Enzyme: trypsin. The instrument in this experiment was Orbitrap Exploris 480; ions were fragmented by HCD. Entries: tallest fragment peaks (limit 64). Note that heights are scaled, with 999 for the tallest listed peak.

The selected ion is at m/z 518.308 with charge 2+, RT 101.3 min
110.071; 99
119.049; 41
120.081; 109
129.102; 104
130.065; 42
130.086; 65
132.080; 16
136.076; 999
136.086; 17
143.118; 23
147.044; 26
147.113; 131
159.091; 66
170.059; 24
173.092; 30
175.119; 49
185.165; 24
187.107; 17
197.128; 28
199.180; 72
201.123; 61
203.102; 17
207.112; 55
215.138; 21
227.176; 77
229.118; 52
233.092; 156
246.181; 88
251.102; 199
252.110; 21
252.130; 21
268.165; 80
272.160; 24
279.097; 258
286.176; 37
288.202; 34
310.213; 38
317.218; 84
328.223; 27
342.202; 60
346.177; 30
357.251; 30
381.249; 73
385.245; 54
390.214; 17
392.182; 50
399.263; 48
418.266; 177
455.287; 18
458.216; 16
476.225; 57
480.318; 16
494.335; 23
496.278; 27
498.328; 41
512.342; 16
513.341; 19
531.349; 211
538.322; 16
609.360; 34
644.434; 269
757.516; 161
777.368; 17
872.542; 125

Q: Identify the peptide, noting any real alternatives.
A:
#1 YDILLTAVK, 99%

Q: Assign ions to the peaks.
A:
y1-H2O	129.102
y1-NH3	130.086
imm. Y	136.076
y1	147.113
internal-TA	173.092
internal-LT-H2O	197.128
internal-IL-CO	199.180
y4-NH3^2	201.123
internal-LT	215.138
internal-IL	227.176
internal-DI	229.118
y2	246.181
a2	251.102
internal-LTA-H2O	268.165
internal-TAV	272.160
b2	279.097
internal-LTA	286.176
internal-LLT-H2O	310.213
y3	317.218
internal-LLT	328.223
internal-DIL	342.202
internal-LTAV	385.245
b3	392.182
internal-LLTA	399.263
y4	418.266
internal-DILL	455.287
y5-H2O	513.341
y5	531.349
y6	644.434
y7	757.516
y8	872.542

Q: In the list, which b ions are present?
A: b2 and b3.